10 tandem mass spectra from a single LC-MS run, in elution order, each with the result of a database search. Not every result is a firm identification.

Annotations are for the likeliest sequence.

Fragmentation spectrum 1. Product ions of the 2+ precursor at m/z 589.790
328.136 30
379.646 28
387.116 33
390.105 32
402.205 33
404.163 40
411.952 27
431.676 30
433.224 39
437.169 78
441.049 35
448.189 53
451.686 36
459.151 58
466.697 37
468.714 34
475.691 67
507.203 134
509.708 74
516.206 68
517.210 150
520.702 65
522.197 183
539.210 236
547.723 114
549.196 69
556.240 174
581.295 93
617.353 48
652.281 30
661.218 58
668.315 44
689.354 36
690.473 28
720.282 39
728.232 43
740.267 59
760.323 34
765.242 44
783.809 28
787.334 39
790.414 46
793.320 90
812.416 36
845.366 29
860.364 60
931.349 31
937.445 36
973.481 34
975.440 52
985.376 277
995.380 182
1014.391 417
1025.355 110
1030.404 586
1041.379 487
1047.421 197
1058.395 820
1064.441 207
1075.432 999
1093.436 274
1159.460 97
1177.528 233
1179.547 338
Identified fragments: -
Sequence: unassigned

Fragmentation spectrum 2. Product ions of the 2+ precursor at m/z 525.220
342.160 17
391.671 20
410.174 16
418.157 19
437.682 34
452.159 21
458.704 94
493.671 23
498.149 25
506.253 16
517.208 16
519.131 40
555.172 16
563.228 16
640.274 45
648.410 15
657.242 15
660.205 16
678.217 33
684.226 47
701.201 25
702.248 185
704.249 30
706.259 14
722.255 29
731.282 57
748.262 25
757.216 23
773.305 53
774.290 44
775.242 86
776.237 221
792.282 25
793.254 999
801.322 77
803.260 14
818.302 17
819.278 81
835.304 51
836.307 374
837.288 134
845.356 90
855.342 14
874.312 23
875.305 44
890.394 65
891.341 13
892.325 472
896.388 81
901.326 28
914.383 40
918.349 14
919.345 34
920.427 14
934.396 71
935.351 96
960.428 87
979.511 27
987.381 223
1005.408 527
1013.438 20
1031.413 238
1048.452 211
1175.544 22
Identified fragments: -
Sequence: none found

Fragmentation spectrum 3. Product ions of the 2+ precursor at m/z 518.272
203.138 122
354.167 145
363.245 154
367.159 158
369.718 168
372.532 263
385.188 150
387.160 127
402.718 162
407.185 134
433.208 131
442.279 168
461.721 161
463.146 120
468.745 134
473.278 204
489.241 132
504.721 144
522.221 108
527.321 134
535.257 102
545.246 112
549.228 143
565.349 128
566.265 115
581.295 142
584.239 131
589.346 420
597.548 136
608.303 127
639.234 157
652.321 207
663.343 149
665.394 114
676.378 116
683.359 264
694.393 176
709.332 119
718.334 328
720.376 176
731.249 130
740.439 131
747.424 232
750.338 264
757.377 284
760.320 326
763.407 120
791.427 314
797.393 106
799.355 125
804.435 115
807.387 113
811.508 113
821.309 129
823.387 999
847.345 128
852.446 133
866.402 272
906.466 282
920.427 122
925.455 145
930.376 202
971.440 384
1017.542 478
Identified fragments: -
Sequence: no confident match

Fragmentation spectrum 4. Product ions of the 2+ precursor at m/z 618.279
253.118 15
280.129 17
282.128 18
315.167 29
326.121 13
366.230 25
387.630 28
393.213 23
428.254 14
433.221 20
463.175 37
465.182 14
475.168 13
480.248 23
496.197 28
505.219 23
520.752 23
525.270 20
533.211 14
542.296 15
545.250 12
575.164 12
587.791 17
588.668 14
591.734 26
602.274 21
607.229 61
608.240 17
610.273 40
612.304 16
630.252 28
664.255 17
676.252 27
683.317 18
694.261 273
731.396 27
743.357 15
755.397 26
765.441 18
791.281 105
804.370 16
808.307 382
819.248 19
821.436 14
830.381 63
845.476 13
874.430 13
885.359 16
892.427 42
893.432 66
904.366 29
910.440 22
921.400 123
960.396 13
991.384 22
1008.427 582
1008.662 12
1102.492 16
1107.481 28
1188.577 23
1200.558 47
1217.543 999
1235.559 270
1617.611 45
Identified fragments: -
Sequence: not identified

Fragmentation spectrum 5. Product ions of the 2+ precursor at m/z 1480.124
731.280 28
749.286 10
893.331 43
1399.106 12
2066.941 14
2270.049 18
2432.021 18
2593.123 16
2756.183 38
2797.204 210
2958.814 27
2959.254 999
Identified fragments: -
Sequence: unassigned

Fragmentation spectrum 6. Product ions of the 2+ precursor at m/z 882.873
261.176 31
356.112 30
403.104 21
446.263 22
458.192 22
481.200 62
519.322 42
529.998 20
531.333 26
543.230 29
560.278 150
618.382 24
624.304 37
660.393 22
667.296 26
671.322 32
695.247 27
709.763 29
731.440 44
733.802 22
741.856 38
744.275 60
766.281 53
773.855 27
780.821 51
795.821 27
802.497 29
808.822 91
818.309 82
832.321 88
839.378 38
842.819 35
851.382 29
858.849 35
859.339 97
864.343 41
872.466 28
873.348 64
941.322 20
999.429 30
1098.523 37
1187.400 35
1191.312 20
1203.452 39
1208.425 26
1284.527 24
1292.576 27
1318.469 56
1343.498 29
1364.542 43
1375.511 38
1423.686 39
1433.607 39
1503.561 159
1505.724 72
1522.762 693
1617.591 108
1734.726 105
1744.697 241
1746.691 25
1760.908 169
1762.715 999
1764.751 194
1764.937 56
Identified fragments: -
Sequence: unassigned

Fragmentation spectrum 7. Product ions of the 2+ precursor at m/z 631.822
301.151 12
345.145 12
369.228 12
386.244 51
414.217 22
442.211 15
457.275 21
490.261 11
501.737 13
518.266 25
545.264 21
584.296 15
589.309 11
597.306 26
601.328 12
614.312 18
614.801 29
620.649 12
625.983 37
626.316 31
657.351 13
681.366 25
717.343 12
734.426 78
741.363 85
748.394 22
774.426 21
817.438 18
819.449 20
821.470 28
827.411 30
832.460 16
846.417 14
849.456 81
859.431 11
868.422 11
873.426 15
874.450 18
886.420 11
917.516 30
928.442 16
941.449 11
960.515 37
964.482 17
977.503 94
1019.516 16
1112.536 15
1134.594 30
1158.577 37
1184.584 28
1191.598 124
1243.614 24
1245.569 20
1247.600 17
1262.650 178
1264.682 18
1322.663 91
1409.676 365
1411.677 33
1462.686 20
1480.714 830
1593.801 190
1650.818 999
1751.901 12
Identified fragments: -
Sequence: not identified
Part of the spectrum fits: SGVGIASMGVM(ox)RPELAM(ox)R (3+), giving 301.151 is b4, 859.431 is b10, 1191.598 is y10, 1409.676 is y12, 1480.714 is y13, 1593.801 is y14, 1650.818 is y15

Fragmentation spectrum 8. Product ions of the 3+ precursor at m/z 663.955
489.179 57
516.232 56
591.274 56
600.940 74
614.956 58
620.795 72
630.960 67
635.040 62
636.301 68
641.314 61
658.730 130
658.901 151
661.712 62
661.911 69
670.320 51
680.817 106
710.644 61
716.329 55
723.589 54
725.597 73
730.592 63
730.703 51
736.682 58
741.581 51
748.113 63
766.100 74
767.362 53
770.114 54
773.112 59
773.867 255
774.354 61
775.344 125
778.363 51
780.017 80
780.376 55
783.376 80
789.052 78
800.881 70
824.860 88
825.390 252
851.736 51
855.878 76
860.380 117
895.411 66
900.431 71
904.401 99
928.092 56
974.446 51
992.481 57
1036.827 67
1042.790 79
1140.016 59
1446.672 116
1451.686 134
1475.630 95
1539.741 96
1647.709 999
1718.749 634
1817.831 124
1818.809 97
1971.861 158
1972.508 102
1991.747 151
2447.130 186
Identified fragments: -
Sequence: no peptide assigned

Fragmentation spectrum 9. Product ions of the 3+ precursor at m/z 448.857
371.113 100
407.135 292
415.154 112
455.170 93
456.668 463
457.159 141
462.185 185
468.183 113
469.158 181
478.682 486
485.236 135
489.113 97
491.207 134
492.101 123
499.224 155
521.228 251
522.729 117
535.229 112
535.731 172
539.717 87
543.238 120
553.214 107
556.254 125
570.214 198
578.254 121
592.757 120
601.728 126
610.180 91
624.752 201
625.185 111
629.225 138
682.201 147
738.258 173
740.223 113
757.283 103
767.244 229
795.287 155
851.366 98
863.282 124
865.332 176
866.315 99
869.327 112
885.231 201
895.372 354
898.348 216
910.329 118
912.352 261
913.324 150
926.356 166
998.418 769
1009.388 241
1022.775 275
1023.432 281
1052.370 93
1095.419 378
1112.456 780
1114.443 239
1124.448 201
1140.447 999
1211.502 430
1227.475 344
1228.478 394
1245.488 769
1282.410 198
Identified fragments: -
Sequence: unidentified

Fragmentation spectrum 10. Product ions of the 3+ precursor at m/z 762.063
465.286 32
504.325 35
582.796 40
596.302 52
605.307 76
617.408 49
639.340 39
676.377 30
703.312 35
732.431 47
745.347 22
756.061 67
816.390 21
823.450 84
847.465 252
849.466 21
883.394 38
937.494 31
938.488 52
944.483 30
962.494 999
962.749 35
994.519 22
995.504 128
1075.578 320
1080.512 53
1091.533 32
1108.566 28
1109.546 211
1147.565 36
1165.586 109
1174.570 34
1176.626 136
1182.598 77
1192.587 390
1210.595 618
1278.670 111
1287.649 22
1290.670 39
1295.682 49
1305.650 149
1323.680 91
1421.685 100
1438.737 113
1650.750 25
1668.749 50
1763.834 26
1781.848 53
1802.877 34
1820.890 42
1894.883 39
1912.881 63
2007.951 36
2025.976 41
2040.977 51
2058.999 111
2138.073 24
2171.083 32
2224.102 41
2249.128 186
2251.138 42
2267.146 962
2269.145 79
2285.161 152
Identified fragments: -
Sequence: not identified
Part of the spectrum fits: IITHPNFNGNTLDNDIMLIK (3+), giving 504.325 is y4, 617.408 is y5, 676.377 is b6, 732.431 is y6, 823.450 is b7, 937.494 is b8

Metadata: The sample was prepared from Phytophthora nicotianae. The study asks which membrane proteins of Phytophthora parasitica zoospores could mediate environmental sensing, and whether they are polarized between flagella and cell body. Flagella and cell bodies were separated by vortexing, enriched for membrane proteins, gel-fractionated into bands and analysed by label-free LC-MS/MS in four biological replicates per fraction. Conditions of this sample: material: zoospore flagella membrane fraction; time: zoospore stage; medium: V8 liquid medium, then 2% water agar for 7 days, zoospores released in water; extract: membrane-enriched (Mem-PER), SDS-PAGE gel band in-gel tryptic digest. Proteolytic enzyme: trypsin. The experiment used timsTOF Pro as its mass spectrometer.